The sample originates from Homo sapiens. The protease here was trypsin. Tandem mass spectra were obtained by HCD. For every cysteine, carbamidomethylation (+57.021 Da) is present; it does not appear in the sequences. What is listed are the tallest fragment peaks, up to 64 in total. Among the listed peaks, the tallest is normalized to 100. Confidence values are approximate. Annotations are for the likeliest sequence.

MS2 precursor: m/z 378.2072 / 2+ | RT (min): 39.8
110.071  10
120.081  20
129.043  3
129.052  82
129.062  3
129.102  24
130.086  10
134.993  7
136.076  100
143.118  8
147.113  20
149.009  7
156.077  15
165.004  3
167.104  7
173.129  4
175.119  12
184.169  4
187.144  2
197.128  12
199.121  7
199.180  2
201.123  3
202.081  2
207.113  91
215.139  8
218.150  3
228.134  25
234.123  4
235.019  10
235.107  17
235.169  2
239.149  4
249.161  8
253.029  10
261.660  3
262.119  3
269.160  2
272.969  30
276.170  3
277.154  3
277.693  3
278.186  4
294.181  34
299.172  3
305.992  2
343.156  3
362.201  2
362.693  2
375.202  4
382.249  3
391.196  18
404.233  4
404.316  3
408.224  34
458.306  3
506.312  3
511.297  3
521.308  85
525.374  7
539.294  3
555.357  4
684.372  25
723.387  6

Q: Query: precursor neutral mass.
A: Using (m/z − 1.00728) × 2, the mass is 754.400 Da.

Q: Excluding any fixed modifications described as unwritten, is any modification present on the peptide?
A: None to report.

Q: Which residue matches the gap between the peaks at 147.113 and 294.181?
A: A gap of 147.068 fits phenylalanine (F), residue mass 147.068.

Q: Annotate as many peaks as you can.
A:
mz,ion
120.08,immonium F
129.10,y1-H2O
130.09,y1-NH3
136.08,immonium Y
147.11,y1
207.11,a2
228.13,internal-IN
234.12,internal-NF-CO
235.11,b2
262.12,internal-NF
276.17,y2-H2O
277.15,y2-NH3
294.18,y2
375.20,internal-INF
391.20,y3-NH3
408.22,y3
521.31,y4
684.37,y5

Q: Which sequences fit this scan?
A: AYINFK
Match confidence: very high

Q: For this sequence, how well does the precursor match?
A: The calculated m/z comes out at 378.2080, for an error of -2.0 ppm.